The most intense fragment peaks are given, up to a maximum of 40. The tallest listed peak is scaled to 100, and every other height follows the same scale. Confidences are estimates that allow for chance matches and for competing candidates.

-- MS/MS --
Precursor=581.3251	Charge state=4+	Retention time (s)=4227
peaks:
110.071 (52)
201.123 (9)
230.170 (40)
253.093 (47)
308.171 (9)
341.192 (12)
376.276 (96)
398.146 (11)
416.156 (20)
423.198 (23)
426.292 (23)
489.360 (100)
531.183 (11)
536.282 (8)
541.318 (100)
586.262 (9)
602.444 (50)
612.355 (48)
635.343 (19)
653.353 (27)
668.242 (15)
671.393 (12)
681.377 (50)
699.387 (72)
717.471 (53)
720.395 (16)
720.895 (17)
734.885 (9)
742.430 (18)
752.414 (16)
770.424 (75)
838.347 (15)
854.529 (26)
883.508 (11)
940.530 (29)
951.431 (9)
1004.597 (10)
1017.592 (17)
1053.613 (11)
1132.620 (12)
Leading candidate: (tmt)-PVDASALGLHDYHDIIK(tmt)
Conf.: 99%
Mods: a TMT 6/10/11-plex tag on the N-terminus and a TMT 6/10/11-plex tag on K17; Chemical formula: C100[13C]8H170N24[15N]2O30; Calculated mass: 2321.2785 Da; Precursor error: -3.1 ppm; Explained intensity: 92%; Observed mass: 2321.271 Da
Identified fragments: 376.276 is y1, 489.360 is y2, 602.444 is y3, 717.471 is y4, 854.529 is y5, 1017.592 is y6, 1132.620 is y7, 635.343 is y8 2+, 720.395 is y10 2+, 426.292 is b2, 541.318 is b3, 612.355 is b4, 699.387 is b5, 770.424 is b6, 883.508 is b7, 940.530 is b8, 1053.613 is b9, 653.353 is b11 2+, 734.885 is b12 2+, 681.377 is b5-H2O, 752.414 is b6-H2O, 671.393 is a5, 742.430 is a6, 253.093 is int(HD), 308.171 is int(GLH), 416.156 is int(HDY), 423.198 is int(GLHD), 531.183 is int(DYHD), 110.071 is imm. H, 230.170 is cleaved tag, 720.895 is y10 2+ M+1

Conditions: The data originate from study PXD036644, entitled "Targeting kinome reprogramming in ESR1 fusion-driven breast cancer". The study covers Homo sapiens and Mus musculus. Sample conditions: material: patient-derived xenograft tumor; clinical group: ER-positive breast cancer; fraction: 04. Proteins were proteolysed with trypsin. The fragmentation method was HCD, and the measurements were made on LTQ Orbitrap.